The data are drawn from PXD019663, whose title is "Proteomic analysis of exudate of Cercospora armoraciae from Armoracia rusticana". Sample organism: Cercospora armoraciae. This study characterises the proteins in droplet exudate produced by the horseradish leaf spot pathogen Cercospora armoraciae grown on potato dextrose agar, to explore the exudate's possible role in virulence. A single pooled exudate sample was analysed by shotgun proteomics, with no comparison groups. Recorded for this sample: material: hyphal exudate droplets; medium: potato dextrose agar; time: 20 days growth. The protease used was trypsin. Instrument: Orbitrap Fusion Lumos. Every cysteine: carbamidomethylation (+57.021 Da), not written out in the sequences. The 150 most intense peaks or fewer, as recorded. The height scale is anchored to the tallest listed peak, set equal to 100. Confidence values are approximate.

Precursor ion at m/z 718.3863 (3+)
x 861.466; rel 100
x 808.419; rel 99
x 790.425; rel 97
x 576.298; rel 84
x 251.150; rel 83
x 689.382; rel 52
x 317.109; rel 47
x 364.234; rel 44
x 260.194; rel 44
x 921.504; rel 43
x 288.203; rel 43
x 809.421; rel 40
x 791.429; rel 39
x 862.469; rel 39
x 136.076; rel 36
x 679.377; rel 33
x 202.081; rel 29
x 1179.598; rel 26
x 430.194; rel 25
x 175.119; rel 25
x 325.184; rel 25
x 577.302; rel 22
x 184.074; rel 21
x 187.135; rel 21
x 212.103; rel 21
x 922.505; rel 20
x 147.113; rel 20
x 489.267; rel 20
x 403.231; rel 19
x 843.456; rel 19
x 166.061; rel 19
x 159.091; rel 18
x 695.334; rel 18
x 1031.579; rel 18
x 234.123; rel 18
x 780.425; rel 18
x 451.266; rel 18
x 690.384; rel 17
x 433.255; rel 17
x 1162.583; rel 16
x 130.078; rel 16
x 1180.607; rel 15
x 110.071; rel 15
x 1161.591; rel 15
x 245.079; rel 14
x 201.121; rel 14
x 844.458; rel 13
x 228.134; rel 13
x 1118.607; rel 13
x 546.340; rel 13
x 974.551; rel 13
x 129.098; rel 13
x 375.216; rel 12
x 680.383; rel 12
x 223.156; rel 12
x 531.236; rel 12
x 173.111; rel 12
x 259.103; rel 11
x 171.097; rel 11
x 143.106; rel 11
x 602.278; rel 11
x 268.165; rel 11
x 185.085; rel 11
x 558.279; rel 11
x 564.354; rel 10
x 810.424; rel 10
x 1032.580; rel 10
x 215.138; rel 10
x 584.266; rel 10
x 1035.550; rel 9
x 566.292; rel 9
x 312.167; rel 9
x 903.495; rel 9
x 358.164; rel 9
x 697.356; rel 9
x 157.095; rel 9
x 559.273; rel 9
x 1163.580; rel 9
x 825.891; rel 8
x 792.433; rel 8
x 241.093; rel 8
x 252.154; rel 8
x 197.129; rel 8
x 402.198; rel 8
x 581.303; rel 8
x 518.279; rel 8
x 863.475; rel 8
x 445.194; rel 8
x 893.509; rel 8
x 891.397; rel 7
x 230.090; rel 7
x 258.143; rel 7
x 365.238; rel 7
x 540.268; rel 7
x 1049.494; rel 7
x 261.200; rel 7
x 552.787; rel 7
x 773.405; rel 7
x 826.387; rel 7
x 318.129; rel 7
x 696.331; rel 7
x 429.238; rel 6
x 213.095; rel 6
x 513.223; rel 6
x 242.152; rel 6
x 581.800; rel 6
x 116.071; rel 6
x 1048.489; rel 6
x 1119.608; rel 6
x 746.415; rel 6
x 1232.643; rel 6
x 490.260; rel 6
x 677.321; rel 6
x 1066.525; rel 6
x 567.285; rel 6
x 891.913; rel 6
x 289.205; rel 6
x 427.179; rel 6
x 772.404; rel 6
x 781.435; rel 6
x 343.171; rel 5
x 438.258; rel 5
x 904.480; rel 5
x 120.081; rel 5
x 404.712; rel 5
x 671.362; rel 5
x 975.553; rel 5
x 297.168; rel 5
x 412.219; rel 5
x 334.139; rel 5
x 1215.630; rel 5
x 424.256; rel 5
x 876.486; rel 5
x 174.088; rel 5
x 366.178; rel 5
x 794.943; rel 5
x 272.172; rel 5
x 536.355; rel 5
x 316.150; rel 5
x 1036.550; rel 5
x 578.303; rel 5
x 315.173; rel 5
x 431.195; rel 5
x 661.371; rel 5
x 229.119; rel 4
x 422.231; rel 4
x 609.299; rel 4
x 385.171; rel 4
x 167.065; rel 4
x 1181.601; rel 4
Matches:
  IHLSIDEINSGLATISNDIK | 99%
Mods: none; Elemental formula: C93H157N25O33; Calculated monoisotopic mass: 2152.1376 Da; Bond coverage: 17 of 19; Measured neutral mass: 2152.137 Da; Cleavage: one end was not made by the enzyme
Peak identities: immonium H at 110.071 | y1 at 147.113 | internal-NS-CO at 174.088 | internal-TI-H2O at 197.129 | internal-NS at 202.081 | internal-TI at 215.138 | a2 at 223.156 | internal-IN at 228.134 | internal-ID at 229.119 | internal-NSG-H2O at 241.093 | internal-GLA at 242.152 | internal-DE at 245.079 | b2 at 251.150 | b2 M+1 at 252.154 | internal-SGL at 258.143 | internal-NSG at 259.103 | y2 at 260.194 | y2 M+1 at 261.200 | internal-SID at 316.150 | internal-SND at 317.109 | internal-IDE at 358.164 | b3 at 364.234 | b3 M+1 at 365.238 | b7^2+ at 404.712 | y8-H2O^2+ at 422.231 | internal-ISND at 430.194 | internal-ISND M+1 at 431.195 | b4-H2O at 433.255 | internal-SIDE at 445.194 | b4 at 451.266 | y4 at 489.267 | b9^2+ at 518.279 | a5 at 536.355 | b5-H2O at 546.340 | b10-H2O^2+ at 552.787 | y5-NH3 at 559.273 | b5 at 564.354 | y5 at 576.298 | y5 M+1 at 577.302 | y5 M+2 at 578.303 | b11-H2O^2+ at 581.303 | b11-H2O^2+ M+1 at 581.800 | b6-H2O at 661.371 | b6 at 679.377 | b6 M+1 at 680.383 | y6 at 689.382 | y6 M+1 at 690.384 | y7-NH3 at 773.405 | b15-H2O^2+ at 780.425 | y7 at 790.425 | y7 M+1 at 791.429 | y7 M+2 at 792.433 | b7 at 808.419 | b7 M+1 at 809.421 | b7 M+2 at 810.424 | y8-H2O at 843.456 | y8-H2O M+1 at 844.458 | y8 at 861.466 | y8 M+1 at 862.469 | y8 M+2 at 863.475 | a8 at 893.509 | b8-H2O at 903.495 | b8 at 921.504 | b8 M+1 at 922.505 | y9 at 974.551 | y9 M+1 at 975.553 | y10 at 1031.579 | y10 M+1 at 1032.580 | b9 at 1035.550 | b9 M+1 at 1036.550 | y11 at 1118.607 | y11 M+1 at 1119.608 | b11-H2O at 1161.591 | b11-NH3 at 1162.583 | b11-NH3 M+1 at 1163.580 | b11 at 1179.598 | b11 M+1 at 1180.607 | b11 M+2 at 1181.601 | y12-NH3 at 1215.630 | y12 at 1232.643